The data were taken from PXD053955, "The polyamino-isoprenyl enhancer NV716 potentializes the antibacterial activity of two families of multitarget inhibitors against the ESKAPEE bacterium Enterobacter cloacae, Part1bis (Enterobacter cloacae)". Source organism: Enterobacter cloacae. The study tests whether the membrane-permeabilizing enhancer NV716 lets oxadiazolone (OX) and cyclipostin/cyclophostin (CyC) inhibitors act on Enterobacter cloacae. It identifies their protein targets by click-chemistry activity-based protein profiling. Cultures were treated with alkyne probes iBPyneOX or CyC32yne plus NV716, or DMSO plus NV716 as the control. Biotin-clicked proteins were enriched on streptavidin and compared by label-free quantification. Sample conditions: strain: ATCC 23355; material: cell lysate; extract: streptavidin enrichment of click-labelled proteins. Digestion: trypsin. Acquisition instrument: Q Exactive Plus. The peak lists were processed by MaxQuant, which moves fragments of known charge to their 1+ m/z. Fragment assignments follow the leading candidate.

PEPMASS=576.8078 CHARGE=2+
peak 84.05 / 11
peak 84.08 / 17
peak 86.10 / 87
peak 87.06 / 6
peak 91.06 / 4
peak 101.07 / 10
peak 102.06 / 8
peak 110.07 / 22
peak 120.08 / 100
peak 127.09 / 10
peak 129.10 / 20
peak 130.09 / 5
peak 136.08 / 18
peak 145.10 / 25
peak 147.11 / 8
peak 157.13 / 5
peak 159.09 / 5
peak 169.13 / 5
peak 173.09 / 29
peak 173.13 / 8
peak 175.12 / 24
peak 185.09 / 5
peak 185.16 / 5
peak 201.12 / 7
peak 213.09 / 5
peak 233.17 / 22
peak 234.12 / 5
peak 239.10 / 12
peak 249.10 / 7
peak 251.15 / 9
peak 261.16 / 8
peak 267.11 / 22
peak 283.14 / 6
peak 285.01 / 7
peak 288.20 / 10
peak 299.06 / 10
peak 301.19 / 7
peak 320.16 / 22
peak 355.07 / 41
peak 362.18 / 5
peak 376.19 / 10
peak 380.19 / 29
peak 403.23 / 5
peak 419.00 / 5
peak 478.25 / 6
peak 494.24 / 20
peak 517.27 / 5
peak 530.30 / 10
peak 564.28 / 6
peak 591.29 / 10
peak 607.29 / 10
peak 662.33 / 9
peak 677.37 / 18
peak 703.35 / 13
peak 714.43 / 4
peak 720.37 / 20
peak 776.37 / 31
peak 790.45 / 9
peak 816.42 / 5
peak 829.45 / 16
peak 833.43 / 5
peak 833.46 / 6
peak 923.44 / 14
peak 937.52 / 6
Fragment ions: y(1) 147.11 | y(3) 478.25 | y(4) 607.29 | y(5) 720.37 | y(6) 833.46 | b(2) 173.09 | b(3) 320.16 | y(1)-H2O 129.10 | y(1)-NH3 130.09 | y(2)-NH3 301.19 | y(5)-NH3 703.35 | y(6)-NH3 816.42 | y(8)-H2O++ 517.27 | a(2) 145.10 | imm(E-H2O) 84.05 | imm(K-NH3) 84.08 | imm(L/I) 86.10 | imm(E) 102.06 | imm(F) 120.08
Ranked matches:
1. TAFILEC[+57.0215]K[+43.0058]K (90%)
Mods: carbamidomethylation on C7 and carbamylation on K8
Formula: C51H85N13O15S
Calculated mass: 1151.6009 Da
Bonds covered: 6 of 8
Measured neutral mass: 1151.601 Da
Stretches of unproven order: T1-A2, C7-K8